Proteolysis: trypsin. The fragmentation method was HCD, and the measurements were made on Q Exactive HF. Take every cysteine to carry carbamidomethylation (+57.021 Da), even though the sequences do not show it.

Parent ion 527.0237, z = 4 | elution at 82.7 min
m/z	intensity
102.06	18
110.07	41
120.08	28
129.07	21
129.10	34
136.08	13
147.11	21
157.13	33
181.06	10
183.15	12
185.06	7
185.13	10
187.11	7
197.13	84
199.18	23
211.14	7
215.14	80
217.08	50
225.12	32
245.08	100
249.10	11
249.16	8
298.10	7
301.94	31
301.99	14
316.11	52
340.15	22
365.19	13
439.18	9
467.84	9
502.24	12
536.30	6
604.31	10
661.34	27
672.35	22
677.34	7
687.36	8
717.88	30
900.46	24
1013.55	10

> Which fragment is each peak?
y_1 (147.11), y_3 (365.19), y_4 (502.24), y_6 (672.35), y_8 (900.46), y_9 (1013.55), y_11^2 (604.31), y_12^2 (661.34), y_13^2 (717.88), y_1-H2O (129.10), b_2-H2O (225.12), b_3-H2O (340.15), a_1 (102.06), a_2 (215.14), int DEA-H2O (298.10), int DEA (316.11), imm H (110.07)

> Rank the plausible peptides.
EIDEALINGHIDIAVHSMK
Assignment confidence: 0.99

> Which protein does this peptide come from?
Porphobilinogen deaminase, chloroplastic (HEMC, Q43316), residues 138 to 156 (other genes whose proteins hold it: 1).

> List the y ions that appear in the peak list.
y1, y3, y4, y6, y8, y9, y11, y12 and y13.

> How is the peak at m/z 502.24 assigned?
m/z 502.24 is labelled y_4, which refers to the last 4 residues (HSMK), charge 1+.